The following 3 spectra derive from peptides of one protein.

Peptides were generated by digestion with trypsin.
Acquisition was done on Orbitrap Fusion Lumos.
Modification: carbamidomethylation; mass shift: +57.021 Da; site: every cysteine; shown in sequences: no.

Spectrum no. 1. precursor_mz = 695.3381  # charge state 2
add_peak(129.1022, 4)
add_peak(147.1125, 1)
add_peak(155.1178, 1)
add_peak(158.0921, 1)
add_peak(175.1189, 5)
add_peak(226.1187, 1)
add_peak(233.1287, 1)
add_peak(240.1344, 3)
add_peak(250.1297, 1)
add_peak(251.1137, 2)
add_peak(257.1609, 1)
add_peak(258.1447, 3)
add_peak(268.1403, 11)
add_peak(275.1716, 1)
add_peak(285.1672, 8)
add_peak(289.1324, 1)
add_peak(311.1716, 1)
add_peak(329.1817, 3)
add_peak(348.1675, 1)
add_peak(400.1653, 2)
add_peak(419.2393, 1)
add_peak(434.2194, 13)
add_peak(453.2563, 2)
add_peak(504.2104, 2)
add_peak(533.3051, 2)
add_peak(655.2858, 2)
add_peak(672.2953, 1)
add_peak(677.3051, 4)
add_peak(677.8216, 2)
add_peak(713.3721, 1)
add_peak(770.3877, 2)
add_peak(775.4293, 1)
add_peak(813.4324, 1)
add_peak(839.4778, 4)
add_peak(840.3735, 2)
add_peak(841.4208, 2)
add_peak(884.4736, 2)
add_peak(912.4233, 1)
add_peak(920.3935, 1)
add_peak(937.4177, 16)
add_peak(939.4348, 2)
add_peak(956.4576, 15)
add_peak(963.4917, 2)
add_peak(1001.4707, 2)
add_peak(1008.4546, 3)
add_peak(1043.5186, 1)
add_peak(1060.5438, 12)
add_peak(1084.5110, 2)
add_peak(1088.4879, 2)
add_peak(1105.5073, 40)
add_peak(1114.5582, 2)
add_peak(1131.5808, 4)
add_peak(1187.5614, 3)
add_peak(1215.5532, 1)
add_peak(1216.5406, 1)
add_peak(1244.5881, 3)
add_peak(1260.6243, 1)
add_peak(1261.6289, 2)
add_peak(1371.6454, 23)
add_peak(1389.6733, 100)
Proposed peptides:
#1 QRPAPYGADQMR - 99%
Matched peaks:
y1 175.1189
y3 434.2194
y6 677.3051
y7 840.3735
y8 937.4177
y9 1008.4546
y10 1105.5073
b2 285.1672
b4 453.2563
b6 713.3721
b7 770.3877
b8 841.4208
b9 956.4576
b10 1084.5110
b11 1215.5532
y1-NH3 158.0921
y2-NH3 289.1324
y8-NH3 920.3935
y10-NH3 1088.4879
y11-NH3 1244.5881
b2-NH3 268.1403
b9-NH3 939.4348
a8 813.4324
a11 1187.5614
parent 1389.6733
int(PYGAD) 504.2104
Likely co-fragmented peptide: KEAPGMNTTALQK/2 at m/z 694.86, with y1 147.1125, b2 258.1447, y2 275.1716, b3 329.1817, y7 775.4293, y9 963.4917, b10 1001.4707, y10 1060.5438, b11 1114.5582, y11 1131.5808, y12 1260.6243

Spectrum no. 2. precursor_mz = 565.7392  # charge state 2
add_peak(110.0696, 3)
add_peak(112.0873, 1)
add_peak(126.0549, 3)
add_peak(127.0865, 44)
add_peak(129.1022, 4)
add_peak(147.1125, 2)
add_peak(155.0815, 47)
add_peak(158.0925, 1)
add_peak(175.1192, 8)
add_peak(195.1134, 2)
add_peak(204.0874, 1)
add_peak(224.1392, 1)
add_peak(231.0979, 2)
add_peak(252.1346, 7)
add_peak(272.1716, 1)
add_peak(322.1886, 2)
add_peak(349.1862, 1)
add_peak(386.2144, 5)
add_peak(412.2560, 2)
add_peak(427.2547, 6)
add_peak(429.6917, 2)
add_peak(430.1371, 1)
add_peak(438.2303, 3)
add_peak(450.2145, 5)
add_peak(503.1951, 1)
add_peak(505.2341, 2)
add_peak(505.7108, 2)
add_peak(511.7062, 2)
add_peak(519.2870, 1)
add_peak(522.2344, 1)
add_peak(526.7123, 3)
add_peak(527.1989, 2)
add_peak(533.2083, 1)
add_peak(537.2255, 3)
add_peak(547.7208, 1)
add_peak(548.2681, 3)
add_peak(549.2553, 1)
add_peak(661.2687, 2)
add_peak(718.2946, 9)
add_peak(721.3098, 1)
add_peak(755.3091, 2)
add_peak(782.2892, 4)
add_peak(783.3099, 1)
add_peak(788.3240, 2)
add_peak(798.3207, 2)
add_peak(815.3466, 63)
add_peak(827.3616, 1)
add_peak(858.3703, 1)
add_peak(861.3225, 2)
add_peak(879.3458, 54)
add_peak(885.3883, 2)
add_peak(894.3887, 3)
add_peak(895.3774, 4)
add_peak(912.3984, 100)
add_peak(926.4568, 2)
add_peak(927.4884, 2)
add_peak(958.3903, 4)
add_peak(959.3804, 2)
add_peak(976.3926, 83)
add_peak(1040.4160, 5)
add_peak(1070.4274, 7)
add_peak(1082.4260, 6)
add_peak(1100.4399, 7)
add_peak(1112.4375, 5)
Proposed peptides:
#1 GPPPGCDQM(+15.99)R - 99%
Matched peaks:
y1 175.1192
y3 450.2145
y6 782.2892
y7 879.3458
y8 976.3926
y9(2+) 537.2255
b2 155.0815
b3 252.1346
b4 349.1862
y1-NH3 158.0925
y3-CH4SO 386.2144
y5-CH4SO 661.2687
y6-CH4SO 718.2946
y7-CH4SO 815.3466
y7-H2O 861.3225
y8-CH4SO 912.3984
y8-H2O 958.3903
y8-NH3 959.3804
a2 127.0865
a3 224.1392
int(PP) 195.1134
int(PGCD) 430.1371
immonium R-NH3 112.0873

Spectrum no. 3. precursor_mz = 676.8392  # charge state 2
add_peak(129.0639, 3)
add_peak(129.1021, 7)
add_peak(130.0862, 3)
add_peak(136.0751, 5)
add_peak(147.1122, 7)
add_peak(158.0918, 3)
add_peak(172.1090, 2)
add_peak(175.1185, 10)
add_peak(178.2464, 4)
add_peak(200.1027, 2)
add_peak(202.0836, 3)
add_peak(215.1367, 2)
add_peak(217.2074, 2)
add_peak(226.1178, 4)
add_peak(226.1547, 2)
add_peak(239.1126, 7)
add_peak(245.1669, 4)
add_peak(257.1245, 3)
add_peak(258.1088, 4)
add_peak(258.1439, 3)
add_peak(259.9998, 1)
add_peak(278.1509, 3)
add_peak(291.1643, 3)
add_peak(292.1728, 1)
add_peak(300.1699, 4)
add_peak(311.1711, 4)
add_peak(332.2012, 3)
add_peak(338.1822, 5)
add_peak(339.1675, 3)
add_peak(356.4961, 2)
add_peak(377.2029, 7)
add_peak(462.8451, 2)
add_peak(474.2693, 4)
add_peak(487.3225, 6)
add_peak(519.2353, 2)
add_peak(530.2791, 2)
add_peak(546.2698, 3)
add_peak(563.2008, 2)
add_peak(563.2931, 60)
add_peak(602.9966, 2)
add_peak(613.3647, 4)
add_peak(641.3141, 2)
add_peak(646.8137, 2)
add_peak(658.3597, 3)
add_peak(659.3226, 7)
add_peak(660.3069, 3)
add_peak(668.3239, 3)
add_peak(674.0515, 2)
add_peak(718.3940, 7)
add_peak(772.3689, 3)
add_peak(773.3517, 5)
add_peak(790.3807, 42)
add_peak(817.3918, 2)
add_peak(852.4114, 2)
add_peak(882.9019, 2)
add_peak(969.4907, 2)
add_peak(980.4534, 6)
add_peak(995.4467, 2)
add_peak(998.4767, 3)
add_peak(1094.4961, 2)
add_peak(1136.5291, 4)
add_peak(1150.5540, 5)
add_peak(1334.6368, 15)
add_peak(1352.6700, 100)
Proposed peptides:
#1 QAGVYRDPQYR - 99%
Matched peaks:
y1 175.1185
y2 338.1822
y4 563.2931
b2 200.1027
b3 257.1245
b7 790.3807
y1-NH3 158.0918
y4-NH3 546.2698
y5-H2O 660.3069
y6-NH3 817.3918
y7-NH3 980.4534
b3-H2O 239.1126
b4-NH3 339.1675
b7-H2O 772.3689
b7-NH3 773.3517
b9-NH3 998.4767
a2 172.1090
parent-NH3(2+) 668.3239
parent 1352.6700
int(PQ) 226.1178
immonium Y 136.0751

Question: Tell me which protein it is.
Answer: Uncharacterized protein (g.33526, A0A1B6EZ02, Cuerna arida).

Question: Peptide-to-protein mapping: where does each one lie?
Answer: QAGVYRDPQYR (9-19), QRPAPYGADQMR (56-67), GPPPGCDQMR (195-204).

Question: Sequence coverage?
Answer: 33 of 287 residues; coverage 11%.